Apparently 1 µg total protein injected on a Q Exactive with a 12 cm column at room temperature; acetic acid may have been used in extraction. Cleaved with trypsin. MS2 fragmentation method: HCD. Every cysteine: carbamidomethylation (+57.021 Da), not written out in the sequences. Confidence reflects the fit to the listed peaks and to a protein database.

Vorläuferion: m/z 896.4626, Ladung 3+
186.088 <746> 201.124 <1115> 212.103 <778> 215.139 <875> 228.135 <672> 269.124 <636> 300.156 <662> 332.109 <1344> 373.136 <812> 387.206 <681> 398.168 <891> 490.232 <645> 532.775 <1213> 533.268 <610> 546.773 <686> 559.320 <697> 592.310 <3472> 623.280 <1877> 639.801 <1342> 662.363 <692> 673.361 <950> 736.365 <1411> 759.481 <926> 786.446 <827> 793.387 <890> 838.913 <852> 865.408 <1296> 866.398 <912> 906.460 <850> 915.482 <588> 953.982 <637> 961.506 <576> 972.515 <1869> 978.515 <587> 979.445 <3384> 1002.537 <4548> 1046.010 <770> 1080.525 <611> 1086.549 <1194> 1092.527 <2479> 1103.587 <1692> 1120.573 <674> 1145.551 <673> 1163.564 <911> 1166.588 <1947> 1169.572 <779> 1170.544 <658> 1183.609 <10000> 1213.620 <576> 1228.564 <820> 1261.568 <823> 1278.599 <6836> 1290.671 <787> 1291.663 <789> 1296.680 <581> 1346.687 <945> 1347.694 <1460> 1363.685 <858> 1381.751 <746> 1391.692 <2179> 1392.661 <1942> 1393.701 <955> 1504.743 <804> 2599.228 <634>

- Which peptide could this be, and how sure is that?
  {"DGEAIHIENIADIIPNGELNGNQLK": "high"}

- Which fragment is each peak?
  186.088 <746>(?) 201.124 <1115>(?) 212.103 <778>(internal PN) 215.139 <875>(?) 228.135 <672>(internal NI) 269.124 <636>(internal PNG) 300.156 <662>(internal IAD) 332.109 <1344>(?) 373.136 <812>(b4) 387.206 <681>(?) 398.168 <891>(internal PNGE) 490.232 <645>(b9^2+) 532.775 <1213>(?) 533.268 <610>(?) 546.773 <686>(b10^2+) 559.320 <697>(y5) 592.310 <3472>(y11^2+) 623.280 <1877>(b6) 639.801 <1342>(b12^2+) 662.363 <692>(?) 673.361 <950>(y6) 736.365 <1411>(b7) 759.481 <926>(?) 786.446 <827>(y7) 793.387 <890>(?) 838.913 <852>(?) 865.408 <1296>(b8) 866.398 <912>(?) 906.460 <850>(?) 915.482 <588>(y8) 953.982 <637>(?) 961.506 <576>(?) 972.515 <1869>(y9) 978.515 <587>(?) 979.445 <3384>(b9) 1002.537 <4548>(?) 1046.010 <770>(?) 1080.525 <611>(?) 1086.549 <1194>(y10) 1092.527 <2479>(b10) 1103.587 <1692>(?) 1120.573 <674>(?) 1145.551 <673>(b11-18) 1163.564 <911>(b11) 1166.588 <1947>(y11-17) 1169.572 <779>(?) 1170.544 <658>(?) 1183.609 <10000>(y11) 1213.620 <576>(?) 1228.564 <820>(?) 1261.568 <823>(b12-17) 1278.599 <6836>(b12) 1290.671 <787>(?) 1291.663 <789>(?) 1296.680 <581>(y12) 1346.687 <945>(?) 1347.694 <1460>(?) 1363.685 <858>(a13) 1381.751 <746>(?) 1391.692 <2179>(b13) 1392.661 <1942>(?) 1393.701 <955>(?) 1504.743 <804>(b14) 2599.228 <634>(?)

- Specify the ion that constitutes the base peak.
  For m/z 1183.609, the assignment is y11: the last 11 residues (PNGELNGNQLK), charge 1+.

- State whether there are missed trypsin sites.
  Zero.

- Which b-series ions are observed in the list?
  b4, b6, b7, b8, b9, b10, b11, b12, b13 and b14.